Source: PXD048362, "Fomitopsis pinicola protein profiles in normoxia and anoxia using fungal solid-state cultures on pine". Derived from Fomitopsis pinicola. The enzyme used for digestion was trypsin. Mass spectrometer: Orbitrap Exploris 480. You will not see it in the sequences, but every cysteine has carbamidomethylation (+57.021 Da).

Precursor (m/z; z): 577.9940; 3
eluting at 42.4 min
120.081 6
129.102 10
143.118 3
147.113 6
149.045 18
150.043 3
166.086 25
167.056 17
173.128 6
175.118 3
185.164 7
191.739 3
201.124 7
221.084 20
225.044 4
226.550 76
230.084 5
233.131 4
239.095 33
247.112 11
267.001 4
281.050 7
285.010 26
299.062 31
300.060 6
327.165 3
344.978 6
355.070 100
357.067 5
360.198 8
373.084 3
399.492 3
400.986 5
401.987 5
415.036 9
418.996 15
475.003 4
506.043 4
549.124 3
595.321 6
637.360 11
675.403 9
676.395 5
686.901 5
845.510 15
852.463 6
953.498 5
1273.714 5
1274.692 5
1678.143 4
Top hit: VM(+15.99)IVTGGNVGIGKETIK
Confidence: 90%
Could also be: none
Chemical formula: C75H134N20O24S
Error: +0.1 ppm
Source protein: NAD-binding protein (FOMPIDRAFT_75701, S8FDM6)
Position in protein: 30-46
Measured neutral mass: 1730.960 Da
Residues the ladder does not order: V1-M2, T5-V9, G10-I11, G12-I16
Fragment ions:
y8	845.51
b2	247.11
y13²⁺	637.36
y1-H2O	129.10
y6	675.40
b3	360.20
y1	147.11
y14²⁺	686.90
y13	1273.71